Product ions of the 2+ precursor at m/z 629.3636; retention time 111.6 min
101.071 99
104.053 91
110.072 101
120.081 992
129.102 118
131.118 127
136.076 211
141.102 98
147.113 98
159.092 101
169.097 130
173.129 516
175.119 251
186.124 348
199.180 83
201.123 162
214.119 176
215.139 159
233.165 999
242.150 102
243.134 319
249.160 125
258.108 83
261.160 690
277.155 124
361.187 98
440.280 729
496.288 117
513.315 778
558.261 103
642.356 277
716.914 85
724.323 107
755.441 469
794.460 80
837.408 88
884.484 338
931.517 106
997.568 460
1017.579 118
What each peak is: 175.119 -> y1 +R | 513.315 -> y4 +PQI | 642.356 -> y5 +E | 755.441 -> y6 +L | 884.484 -> y7 +E | 997.568 -> y8 +L | 261.160 -> b2 +LF | 496.288 -> y4-NH3 | 233.165 -> a2 | 215.139 -> internal LE-CO | 242.150 -> internal QI | 243.134 -> internal LE | 101.071 -> immonium Q | 120.081 -> immonium F
Candidate sequences:
1) LFLELEPQIR (prob. 99%)
Modifications: none; Molecular formula: C59H96N14O16; Monoisotopic mass: 1256.7129 Da; Share of listed intensity explained: 59%; Cleavages seen: 6 of 9; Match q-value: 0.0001; From protein: COP9 signalosome complex subunit 1 (gps1, A0A8C4EWA7); Protein positions: 336-345; Neutral mass: 1256.713 Da; Stretches of unproven order: L1-F2, P7-I9

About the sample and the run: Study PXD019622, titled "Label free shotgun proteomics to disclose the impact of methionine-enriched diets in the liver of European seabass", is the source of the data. Species: Dicentrarchus labrax. Digestion enzyme: trypsin. MS used: Q Exactive.